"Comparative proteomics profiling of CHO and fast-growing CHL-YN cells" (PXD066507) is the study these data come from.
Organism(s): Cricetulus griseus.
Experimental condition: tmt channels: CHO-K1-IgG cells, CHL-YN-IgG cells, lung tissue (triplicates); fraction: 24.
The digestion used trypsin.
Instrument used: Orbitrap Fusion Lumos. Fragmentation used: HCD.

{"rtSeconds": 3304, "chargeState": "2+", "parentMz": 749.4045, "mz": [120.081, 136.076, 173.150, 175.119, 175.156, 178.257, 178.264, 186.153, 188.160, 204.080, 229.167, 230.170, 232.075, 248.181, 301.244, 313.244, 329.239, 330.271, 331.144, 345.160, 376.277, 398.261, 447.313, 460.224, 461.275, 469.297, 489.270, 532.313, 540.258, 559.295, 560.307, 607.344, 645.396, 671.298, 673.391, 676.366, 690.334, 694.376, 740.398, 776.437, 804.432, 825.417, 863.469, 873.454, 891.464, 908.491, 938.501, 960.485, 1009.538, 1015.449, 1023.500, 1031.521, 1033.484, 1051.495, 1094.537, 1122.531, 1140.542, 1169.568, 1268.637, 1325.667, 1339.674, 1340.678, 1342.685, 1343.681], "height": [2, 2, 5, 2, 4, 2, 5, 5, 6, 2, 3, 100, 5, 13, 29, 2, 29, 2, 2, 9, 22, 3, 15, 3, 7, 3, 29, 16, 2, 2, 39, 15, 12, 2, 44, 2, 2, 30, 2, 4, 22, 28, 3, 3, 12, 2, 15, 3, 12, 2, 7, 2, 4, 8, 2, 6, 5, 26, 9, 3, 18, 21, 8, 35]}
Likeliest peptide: (tmt)-VC(cam)ALMSC(cam)AK(tmt)
ID confidence: near certain, 99%
Monoisotopic mass: 1496.7919 Da
Precursor error: +1.7 ppm
Explained intensity: 76%
Backbone bonds with an ion: 8 of 8
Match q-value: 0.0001
Protein: aldose reductase (Akr1b1, G3HH30)
Position in protein: 298-306
Observed mass: 1496.794 Da
Order taken from the database: none
Ion assignments: 230.170 tag ion; 673.391 b4; 560.307 b3; 694.376 y4; 329.239 b1; 489.270 b2; 301.244 a1; 825.417 y5; 1169.568 y8; 804.432 b5; 376.277 y1; 532.313 a3; 607.344 y3; 447.313 y2; 938.501 y6; 645.396 a4; 891.464 b6; 1009.538 y7; 345.160 internal C(cam)AL; 1051.495 b7; 461.275 a2; 1023.500 a7; 1122.531 b8; 232.075 internal C(cam)A; 1033.484 b7-H2O; 776.437 a5; 873.454 b6-H2O; 863.469 a6; 204.080 internal C(cam)A-CO; 676.366 y4-H2O; 740.398 p-H2O(2+); 1094.537 a8